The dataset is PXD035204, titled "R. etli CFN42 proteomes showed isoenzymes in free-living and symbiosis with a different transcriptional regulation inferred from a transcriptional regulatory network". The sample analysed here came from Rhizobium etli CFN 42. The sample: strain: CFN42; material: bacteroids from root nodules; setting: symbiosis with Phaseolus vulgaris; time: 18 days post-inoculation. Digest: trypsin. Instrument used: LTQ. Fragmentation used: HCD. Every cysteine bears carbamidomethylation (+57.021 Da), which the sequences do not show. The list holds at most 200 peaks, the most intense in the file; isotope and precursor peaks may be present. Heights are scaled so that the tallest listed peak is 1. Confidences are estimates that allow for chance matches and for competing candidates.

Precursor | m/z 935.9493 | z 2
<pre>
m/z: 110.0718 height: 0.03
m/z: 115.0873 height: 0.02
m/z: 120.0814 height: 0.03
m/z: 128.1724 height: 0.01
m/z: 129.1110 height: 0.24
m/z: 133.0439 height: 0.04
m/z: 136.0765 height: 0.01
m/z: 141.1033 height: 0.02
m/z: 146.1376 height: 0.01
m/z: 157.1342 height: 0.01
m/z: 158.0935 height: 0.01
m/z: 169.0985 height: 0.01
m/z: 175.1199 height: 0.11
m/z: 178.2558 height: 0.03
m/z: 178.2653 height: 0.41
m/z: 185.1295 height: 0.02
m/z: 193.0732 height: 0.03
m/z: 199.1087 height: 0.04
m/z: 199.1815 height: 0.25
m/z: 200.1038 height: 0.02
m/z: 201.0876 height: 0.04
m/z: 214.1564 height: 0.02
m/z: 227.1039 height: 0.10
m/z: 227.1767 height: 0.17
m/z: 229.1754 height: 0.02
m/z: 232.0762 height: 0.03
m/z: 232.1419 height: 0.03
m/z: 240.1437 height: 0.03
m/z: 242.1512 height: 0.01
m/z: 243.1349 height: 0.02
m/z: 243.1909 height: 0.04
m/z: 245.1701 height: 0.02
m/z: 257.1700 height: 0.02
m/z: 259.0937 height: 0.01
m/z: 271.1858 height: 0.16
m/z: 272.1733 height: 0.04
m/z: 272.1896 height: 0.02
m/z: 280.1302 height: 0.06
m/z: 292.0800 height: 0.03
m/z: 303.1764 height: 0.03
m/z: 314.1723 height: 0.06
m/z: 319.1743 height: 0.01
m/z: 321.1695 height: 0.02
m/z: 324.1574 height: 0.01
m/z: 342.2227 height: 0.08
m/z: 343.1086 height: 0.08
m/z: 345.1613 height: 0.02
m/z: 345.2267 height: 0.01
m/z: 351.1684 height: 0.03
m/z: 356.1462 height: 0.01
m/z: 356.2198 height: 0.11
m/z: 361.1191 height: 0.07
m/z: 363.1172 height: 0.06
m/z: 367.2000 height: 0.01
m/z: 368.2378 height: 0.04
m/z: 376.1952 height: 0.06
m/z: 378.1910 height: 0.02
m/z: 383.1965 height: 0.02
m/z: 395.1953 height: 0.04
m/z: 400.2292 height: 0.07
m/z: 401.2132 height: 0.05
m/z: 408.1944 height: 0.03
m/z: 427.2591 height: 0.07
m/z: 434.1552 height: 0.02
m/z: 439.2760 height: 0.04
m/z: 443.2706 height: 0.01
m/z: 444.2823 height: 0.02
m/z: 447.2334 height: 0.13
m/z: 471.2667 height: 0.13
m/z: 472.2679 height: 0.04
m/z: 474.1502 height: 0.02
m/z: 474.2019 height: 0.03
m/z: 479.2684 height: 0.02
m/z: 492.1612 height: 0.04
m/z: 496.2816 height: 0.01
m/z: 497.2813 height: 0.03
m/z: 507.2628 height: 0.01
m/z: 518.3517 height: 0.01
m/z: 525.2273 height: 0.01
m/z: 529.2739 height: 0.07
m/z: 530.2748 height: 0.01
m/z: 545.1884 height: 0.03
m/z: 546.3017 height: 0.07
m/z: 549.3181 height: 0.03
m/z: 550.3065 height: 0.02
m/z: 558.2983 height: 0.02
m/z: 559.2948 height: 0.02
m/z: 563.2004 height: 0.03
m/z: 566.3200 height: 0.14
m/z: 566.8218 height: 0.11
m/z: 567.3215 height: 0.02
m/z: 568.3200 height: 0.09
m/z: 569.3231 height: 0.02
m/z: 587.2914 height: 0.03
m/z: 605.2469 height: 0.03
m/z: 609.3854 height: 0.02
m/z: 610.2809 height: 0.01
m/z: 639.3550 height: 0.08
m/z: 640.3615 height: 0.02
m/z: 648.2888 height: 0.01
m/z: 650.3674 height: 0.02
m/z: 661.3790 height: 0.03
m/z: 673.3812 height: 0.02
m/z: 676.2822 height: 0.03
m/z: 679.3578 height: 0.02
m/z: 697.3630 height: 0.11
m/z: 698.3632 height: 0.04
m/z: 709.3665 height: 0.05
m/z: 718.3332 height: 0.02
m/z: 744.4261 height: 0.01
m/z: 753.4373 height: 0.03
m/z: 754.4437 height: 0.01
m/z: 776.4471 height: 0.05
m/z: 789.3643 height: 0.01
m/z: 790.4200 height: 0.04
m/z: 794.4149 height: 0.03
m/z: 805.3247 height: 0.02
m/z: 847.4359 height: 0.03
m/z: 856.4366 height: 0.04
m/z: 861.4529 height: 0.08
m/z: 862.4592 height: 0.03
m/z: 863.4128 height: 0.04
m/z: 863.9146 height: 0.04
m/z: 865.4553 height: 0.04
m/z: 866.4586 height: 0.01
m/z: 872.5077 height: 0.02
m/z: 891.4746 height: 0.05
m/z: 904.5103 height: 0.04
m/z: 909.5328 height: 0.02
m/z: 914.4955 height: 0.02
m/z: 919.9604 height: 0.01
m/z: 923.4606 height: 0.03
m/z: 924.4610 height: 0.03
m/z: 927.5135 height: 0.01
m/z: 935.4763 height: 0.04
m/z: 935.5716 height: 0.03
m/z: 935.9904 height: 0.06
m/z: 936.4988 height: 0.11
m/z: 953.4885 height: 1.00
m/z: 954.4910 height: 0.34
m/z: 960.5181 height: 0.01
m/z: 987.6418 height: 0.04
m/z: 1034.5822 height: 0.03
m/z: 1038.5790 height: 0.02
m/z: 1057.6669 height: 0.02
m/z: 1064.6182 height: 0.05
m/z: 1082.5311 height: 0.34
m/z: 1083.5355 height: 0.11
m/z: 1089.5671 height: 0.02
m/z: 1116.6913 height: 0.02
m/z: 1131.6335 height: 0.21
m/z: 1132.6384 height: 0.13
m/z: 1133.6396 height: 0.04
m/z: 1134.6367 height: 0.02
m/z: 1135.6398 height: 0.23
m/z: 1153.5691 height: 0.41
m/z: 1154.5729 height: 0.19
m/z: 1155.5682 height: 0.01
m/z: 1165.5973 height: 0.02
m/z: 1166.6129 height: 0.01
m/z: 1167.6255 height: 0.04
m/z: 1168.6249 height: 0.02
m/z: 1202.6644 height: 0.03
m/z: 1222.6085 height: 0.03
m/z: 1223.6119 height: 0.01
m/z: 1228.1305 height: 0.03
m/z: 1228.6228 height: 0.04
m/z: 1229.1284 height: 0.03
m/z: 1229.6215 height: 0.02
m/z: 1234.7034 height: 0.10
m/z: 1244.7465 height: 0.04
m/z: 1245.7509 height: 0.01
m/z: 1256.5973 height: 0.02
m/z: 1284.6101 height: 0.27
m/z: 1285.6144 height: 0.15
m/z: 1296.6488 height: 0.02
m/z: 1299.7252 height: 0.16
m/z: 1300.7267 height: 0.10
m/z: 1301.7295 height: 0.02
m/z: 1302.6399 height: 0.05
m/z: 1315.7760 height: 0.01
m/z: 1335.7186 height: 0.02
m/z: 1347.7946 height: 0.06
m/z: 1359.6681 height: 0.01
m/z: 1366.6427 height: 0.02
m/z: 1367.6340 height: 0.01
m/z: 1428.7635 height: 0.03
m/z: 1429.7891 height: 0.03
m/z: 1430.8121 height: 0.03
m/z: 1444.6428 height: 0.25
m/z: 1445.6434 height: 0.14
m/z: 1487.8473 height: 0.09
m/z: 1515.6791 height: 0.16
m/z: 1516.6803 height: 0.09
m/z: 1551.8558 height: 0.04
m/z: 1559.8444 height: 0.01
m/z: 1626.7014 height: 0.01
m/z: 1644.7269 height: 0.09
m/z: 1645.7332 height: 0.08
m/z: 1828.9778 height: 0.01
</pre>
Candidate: LIEACMAEPFYVAGSGR
Est. probability: 0.99
Mods: only the fixed ones
Calculated mass: 1869.8753 Da
Precursor error: +4.7 ppm
Intensity explained: 49%
Cleavages seen: 15 of 16
Protein match: L-asparaginase II protein (RHE_CH01144, Q2KB35)
Organism: Rhizobium etli
Annotated peaks:
y1 175.12
y2 232.14
y3 319.17
y4 376.20
y5 447.23
y6 546.30
y7 709.37
y8 856.44
y9 953.49
y10 1082.53
y11 1153.57
y12 1284.61
y13 1444.64
y14 1515.68
y15 1644.73
b2 227.18
b3 356.22
b4 427.26
b5 587.29
b6 718.33
b7 789.36
y1-NH3 158.09
y6-NH3 529.27
y15-H2O 1626.70
a2 199.18
a5 559.29
EP-CO internal 199.11
EA internal 201.09
EP internal 227.10
AC internal 232.08
IE internal 243.13
CM internal 292.08
IEA internal 314.17
EAC-H2O internal 343.11
EAC internal 361.12
ACM internal 363.12
PFY internal 408.19
ACMA internal 434.16
IEAC internal 474.20
EACM internal 492.16
PFYV internal 507.26
immonium F 120.08
immonium C(cam) 133.04
immonium Y 136.08
y6-NH3 M+1 530.27
y9 M+1 954.49
y10 M+1 1083.54
y11 M+1 1154.57
y11 M+2 1155.57
y12 M+1 1285.61
y13 M+1 1445.64
y14 M+1 1516.68
y15 M+1 1645.73